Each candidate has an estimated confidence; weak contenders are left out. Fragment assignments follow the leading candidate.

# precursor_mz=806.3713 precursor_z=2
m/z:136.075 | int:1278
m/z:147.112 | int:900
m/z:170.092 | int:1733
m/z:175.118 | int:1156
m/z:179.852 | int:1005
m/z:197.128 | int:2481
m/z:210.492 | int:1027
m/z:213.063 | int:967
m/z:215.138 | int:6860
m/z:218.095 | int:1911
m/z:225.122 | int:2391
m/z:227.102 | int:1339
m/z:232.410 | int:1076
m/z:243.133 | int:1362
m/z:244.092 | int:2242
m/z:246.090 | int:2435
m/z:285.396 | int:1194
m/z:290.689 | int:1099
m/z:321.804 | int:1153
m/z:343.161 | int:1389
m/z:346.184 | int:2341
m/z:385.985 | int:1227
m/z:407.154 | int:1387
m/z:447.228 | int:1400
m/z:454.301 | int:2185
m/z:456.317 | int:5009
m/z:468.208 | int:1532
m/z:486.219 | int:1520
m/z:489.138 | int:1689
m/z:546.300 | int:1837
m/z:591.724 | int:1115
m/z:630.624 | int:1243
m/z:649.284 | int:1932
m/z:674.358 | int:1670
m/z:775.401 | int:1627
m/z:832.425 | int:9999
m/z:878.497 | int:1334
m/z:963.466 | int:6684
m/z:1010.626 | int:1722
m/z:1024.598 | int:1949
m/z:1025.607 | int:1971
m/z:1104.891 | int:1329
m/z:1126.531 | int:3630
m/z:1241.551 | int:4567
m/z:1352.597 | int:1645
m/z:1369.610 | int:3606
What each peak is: y1 +R = 175.118, y4 +GGG = 346.184, y5 +T = 447.228, y6 +V = 546.300, y7 +Q = 674.358, y8 +T = 775.401, y9 +G = 832.425, y10 +M = 963.466, y11 +Y = 1126.531, y12 +D = 1241.551, y13 +Q = 1369.610, b2 +(ac)-TV = 243.133, b4 +QD = 486.219, b5 +Y = 649.284, y13-NH3 = 1352.597, b2-H2O = 225.122, b4-H2O = 468.208, a2 = 215.138, int(QD) = 244.092, int(VQD) = 343.161, int(QDY) = 407.154, immonium Y = 136.075
Matches:
1) (ac)-TVQDYMGTQVTGGGR 65%
2) something else 35%

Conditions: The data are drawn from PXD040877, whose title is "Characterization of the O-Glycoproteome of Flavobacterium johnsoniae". The sample was sourced from Flavobacterium johnsoniae UW101. Conditions of this sample: strain: UW101; extract: SDS-PAGE gel bands, trypsin digest. The protein sample was treated with trypsin for digestion. Acquisition instrument: Orbitrap Fusion Lumos.